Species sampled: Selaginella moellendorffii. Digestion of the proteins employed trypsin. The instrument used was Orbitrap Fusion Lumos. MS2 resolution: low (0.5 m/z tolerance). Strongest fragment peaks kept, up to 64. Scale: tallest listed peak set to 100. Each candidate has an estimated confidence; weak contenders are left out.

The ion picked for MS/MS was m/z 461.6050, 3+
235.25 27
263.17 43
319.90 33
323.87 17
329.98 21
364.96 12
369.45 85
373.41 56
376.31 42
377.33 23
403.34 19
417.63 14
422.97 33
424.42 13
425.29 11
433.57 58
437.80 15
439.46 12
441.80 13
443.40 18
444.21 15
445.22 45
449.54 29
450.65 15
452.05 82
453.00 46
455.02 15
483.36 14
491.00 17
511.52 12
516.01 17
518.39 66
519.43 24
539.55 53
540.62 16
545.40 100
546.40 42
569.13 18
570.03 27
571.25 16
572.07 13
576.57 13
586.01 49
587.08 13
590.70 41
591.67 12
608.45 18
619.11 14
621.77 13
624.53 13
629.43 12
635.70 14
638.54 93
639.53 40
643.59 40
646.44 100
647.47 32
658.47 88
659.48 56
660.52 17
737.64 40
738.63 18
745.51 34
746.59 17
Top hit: KLPSIVVQDAQGK
Confidence: near certain, 99%
Modifications: none; Calculated mass: 1381.7929 Da; Explained intensity: 45%; Protein match: Protein disulfide-isomerase (SELMODRAFT_142613, D8R0G0); Protein positions: 316-328; Neutral mass: 1381.793 Da; Termini: one end was not made by the enzyme
Peak labels: b6(2+) 319.90; y6(2+) 323.87; b7(2+) 369.45; y7(2+) 373.41; y4 403.34; y8(2+) 422.97; b8(2+) 433.57; b9(2+) 491.00; a5 511.52; y5 518.39; y5+i 519.43; b5 539.55; b5+i 540.62; b11(2+) 590.70; b12(2+) or y12-H2O(2+) 619.11; b6 638.54; b6+i 639.53; y6 646.44; y6+i 647.47; b7 737.64; b7+i 738.63; y7 745.51; y7+i 746.59